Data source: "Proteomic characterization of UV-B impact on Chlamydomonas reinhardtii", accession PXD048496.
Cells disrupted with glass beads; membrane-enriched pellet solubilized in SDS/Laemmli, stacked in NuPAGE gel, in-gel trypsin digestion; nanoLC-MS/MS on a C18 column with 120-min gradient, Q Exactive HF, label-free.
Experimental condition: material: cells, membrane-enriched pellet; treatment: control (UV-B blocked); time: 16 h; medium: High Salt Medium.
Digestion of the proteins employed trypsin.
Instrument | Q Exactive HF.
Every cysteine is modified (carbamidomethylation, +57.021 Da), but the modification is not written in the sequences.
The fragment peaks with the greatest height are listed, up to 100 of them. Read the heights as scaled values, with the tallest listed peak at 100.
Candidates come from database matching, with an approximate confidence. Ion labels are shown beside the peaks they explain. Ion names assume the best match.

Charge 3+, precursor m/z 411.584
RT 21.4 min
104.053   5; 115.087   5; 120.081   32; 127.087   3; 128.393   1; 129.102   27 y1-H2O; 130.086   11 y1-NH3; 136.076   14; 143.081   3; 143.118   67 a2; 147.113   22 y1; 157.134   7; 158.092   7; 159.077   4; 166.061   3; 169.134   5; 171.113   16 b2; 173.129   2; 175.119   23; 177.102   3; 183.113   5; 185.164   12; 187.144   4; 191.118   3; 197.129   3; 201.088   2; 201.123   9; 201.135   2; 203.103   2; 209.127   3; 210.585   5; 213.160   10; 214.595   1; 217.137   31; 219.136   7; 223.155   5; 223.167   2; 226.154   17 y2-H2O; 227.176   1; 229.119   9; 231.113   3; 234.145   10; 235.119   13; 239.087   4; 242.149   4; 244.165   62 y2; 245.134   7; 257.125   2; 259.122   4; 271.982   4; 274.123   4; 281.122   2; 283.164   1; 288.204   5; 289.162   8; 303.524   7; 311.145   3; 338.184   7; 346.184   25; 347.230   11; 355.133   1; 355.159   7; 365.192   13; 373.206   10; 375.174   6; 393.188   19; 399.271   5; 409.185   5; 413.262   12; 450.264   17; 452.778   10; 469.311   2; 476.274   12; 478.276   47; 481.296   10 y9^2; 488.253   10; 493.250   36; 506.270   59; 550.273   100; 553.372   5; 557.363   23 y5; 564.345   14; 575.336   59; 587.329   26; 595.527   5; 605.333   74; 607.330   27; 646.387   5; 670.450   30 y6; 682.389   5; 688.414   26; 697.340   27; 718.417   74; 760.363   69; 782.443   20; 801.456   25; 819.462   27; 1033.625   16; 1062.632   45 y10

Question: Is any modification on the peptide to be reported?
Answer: None.

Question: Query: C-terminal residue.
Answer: Lysine (K)

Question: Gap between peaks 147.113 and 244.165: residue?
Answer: Subtraction gives 97.052, which matches the residue mass of proline (P) (97.053).

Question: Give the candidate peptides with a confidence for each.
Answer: GITGPHIVITPK (0.99)

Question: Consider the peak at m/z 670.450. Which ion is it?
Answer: You are looking at y6 at m/z 670.450, which corresponds to the last 6 residues (IVITPK), charge 1+.